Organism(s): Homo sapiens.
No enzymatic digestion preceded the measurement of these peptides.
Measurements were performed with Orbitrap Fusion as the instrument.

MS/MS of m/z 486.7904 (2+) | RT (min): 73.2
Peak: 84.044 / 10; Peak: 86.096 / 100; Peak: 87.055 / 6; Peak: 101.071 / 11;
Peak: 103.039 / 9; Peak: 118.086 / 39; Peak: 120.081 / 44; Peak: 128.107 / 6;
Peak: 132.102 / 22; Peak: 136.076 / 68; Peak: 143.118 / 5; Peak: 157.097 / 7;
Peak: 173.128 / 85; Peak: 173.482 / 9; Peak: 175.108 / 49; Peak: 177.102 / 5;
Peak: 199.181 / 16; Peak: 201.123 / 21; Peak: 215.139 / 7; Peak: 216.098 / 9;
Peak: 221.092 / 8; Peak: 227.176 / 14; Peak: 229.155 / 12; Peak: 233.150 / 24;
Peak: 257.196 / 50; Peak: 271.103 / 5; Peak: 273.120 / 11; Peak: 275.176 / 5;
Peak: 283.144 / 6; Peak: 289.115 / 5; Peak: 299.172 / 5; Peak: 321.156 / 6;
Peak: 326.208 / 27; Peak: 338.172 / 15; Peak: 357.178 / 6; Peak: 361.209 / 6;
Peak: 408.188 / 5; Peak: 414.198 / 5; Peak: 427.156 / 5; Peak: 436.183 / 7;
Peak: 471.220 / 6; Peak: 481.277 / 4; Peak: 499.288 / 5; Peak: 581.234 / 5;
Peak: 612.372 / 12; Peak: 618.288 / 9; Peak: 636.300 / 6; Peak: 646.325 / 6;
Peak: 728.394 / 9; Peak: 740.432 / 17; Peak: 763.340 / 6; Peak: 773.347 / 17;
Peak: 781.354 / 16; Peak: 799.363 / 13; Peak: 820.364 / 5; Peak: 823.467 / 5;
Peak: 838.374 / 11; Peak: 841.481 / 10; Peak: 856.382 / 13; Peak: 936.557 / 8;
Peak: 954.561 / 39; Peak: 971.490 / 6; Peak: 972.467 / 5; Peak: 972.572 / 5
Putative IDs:
  ILSQGLQTL: 98%
Modified residues: none | Molecular formula: C43H77N11O14 | Mass error: +1.1 ppm | Intensity explained: 29% | Cleavages seen: 5 of 8 | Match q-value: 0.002 | From protein: NADH-ubiquinone oxidoreductase chain 4 (MT-ND4, P03905) | Species: Homo sapiens | Precursor neutral mass: 971.566 Da | Order not shown by the fragments: S3-G5
Peak identities: imm Q-NH3 (84.044), imm L/I (86.096), imm Q (101.071), y1 (132.102), a2 (199.181), y2-H2O (215.139), b2 (227.176), y2 (233.150), internal-SQG (273.120), internal-QGL (299.172), y3 (361.209), b5-H2O (481.277), b5 (499.288), b6 (612.372), y7-H2O (728.394), b7 (740.432), b8-H2O (823.467), b8 (841.481), p (972.572)
Apparently also in the isolation window: SISSGGFYGV, charge 2, m/z 487.24; its peaks: y1 (118.086), y2 (175.108), b2 (201.123), y3 (338.172), b7 (636.300), y8 (773.347), b8 (799.363), b9 (856.382)